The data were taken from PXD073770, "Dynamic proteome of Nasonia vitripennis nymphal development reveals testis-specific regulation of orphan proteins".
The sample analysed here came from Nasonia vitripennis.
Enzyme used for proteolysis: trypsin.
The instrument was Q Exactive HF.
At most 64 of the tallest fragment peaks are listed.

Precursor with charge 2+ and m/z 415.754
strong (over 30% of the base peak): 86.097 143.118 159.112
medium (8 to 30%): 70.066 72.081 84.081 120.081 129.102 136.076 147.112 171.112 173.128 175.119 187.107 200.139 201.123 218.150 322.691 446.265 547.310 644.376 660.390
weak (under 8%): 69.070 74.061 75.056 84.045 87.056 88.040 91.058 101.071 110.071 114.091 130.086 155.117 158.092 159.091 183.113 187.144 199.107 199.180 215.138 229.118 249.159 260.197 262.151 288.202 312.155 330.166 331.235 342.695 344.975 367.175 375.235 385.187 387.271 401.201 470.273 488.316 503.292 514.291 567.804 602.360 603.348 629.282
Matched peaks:
86.097  immonium L/I
143.118  a2
547.310  y5
201.123  y2-17
171.112  b2
129.102  y1-18
660.390  y6
147.112  y1
84.081  immonium K-17
218.150  y2
446.265  y4
200.139  y2-18
330.166  int ITD
187.144  int IT-28
130.086  y1-17
331.235  y3
215.138  int IT
401.201  int TDLA
229.118  int DL
74.061  immonium T
88.040  immonium D
312.155  int ITD-18
Best candidate: GIITDLAK
Est. probability: 99%
Also possible: none found
Calculated mass: 829.4909 Da
Backbone bonds with an ion: 6 of 7
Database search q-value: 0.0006
Observed mass: 829.493 Da
Residues whose order the peaks leave open: G1-I2